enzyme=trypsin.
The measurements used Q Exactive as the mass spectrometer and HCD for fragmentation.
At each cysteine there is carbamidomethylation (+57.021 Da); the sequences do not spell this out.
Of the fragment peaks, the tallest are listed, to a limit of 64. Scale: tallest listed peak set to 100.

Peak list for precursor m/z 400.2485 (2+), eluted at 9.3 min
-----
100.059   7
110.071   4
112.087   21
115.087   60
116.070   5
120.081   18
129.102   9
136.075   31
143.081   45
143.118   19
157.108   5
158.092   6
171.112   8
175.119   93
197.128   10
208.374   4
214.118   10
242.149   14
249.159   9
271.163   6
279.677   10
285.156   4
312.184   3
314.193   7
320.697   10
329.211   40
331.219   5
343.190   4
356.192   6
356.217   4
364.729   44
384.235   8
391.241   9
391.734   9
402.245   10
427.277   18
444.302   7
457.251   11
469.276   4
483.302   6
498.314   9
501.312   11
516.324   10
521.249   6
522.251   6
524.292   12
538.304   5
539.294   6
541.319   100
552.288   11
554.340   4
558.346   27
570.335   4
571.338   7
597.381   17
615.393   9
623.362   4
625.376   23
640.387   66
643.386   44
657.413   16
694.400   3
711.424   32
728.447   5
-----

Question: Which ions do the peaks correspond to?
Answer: R-NH3 immonium (112.087), a2+ (115.087), b2+ (143.081), internal AV-CO (143.118), y1-H2O+ (157.108), y1-NH3+ (158.092), internal AV (171.112), y1+ (175.119), internal VN (214.118), b3+ (242.149), y4-NH3++ (271.163), y4++ (279.677), internal AVN (285.156), y2-NH3+ (314.193), y5-NH3++ (320.697), y5++ (329.211), y2+ (331.219), b4+ (356.192), y6-NH3++ (356.217), y6++ (364.729), internal NLR (384.235), precursor-H2O++ (391.241), precursor-NH3++ (391.734), y3-NH3+ (427.277), y3+ (444.302), b5+ (469.276), internal VNLR (483.302), y4-NH3+ (541.319), y4+ (558.346), a6+ (597.381), b6+ (625.376), y5-NH3+ (640.387), y5+ (657.413), y6-NH3+ (711.424), y6+ (728.447)

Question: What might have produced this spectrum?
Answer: AAVNLRR
Est. probability: 0.99

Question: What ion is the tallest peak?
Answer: mz=541.319; ion=y4-NH3+; description=the last 4 residues (NLRR), charge 1+ after loss of ammonia

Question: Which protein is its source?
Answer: Collagen alpha-6(VI) chain (COL6A6, A6NMZ7), residues 351 to 357.

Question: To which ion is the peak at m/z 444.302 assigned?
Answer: m/z 444.302 is assigned as y3+, that is, the last 3 residues (LRR), charge 1+.

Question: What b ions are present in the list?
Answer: b2, b3, b4, b5 and b6.